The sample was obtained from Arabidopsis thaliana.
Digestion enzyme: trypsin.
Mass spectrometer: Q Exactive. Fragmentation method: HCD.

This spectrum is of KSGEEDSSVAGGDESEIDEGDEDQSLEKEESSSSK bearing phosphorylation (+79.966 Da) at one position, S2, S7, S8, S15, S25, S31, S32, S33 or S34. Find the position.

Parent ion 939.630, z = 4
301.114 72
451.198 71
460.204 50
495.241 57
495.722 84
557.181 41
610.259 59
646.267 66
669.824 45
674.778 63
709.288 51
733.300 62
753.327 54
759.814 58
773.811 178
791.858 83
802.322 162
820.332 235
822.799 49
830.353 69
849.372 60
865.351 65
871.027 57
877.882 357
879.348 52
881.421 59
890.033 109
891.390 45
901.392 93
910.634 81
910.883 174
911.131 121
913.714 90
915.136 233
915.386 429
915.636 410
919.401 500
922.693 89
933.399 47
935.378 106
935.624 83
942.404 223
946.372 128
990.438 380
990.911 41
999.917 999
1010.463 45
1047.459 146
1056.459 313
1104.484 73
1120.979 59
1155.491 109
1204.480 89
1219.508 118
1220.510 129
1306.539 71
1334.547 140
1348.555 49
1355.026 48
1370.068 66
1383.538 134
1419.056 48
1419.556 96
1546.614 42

S15 carries the modification: KSGEEDSSVAGGDES(+79.97)EIDEGDEDQSLEKEESSSSK. Evidence: b8 at 820.332, b9 at 919.401 and b10 at 990.438. Fits S15. Does not fit S8. On the basis of b8 at 820.332, b9 at 919.401 and b10 at 990.438, the site that fits is S15, not S7. The evidence from y16++ at 877.882, y18++ at 999.917 and y19++ at 1056.459 fits S15 and not S25.

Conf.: 99%
Assignments:
301.114	internal-AGGD
451.198	b9-H2O++
460.204	b9++
495.241	y5
495.722	b10++
610.259	b13++
646.267	b6
669.824	y12++
674.778	b14++
709.288	b15-H3PO4++
733.300	b7
753.327	y7
773.811	b16-H3PO4++
791.858	y14++
802.322	b8-H2O
820.332	b8
822.799	b16++
830.353	b17-H3PO4++
849.372	y15++
877.882	y16++
879.348	b17++
881.421	y8
901.392	b9-H2O
915.136	precursor-H3PO4++++
915.386	precursor-H3PO4++++ isotope
915.636	precursor-H3PO4++++ 2nd isotope
919.401	b9
922.693	y25+++
933.399	y17-H2O++
935.378	precursor-NH3++++
935.624	precursor-NH3++++ isotope
942.404	y17++
946.372	y26+++
990.438	b10
990.911	y18-H2O++
999.917	y18++
1010.463	y9
1047.459	b11
1056.459	y19++
1104.484	b12
1120.979	y20++
1155.491	y21-H3PO4++
1204.480	y21++
1219.508	b13
1220.510	b13 isotope
1334.547	y25-H3PO4++
1348.555	b14
1355.026	y24++
1370.068	y26-H3PO4++
1383.538	y25++
1419.056	y26++
1419.556	y26++ isotope
1546.614	b16-H3PO4